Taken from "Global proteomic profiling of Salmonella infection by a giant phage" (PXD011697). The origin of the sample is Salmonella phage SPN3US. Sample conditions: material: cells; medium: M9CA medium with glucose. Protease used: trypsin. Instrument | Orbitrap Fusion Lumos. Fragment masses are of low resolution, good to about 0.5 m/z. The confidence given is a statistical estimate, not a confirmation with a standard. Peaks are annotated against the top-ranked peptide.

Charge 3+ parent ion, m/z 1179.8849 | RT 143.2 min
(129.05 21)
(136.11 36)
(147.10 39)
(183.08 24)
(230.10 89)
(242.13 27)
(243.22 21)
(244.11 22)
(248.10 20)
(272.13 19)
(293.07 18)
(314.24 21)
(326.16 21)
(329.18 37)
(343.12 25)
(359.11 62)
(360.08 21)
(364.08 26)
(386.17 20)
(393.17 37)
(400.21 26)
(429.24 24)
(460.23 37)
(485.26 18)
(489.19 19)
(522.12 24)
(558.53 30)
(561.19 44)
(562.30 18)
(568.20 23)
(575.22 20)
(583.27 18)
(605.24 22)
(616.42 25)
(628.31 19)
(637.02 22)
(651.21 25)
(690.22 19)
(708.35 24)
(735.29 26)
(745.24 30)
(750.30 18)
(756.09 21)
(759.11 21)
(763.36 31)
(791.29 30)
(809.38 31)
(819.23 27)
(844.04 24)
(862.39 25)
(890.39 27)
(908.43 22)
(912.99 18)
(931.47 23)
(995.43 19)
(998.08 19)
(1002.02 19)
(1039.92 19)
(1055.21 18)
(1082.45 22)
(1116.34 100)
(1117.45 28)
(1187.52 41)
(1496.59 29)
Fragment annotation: y2 +PR 272.13, y3 +N 386.17, y5 +QN 628.31, y6 +Y 791.29, y7 +V 890.39, y9 +PE 1116.34, y10 +A 1187.52, b5 568.20, b8 +SIY 931.47, b13 1496.59, b16^2 +EQA 912.99, b18^2 +VA 998.08, b3-18 364.08, b7-18 750.30, immonium Y 136.11, y9+i 1117.45
Candidates:
  FM[+15.9949]SDASIYAYLSMEQAVADAGLAPEVYQNNPR | strong
Calculated mass: 3536.6228 Da | Bonds covered: 12 of 31 | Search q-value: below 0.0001 | Stretches of unproven order: F1-A5, S6-Y8, A9-M13, E14-A16, V17-A18, D19-L22, P24-E25, Q28-N29, P31-R32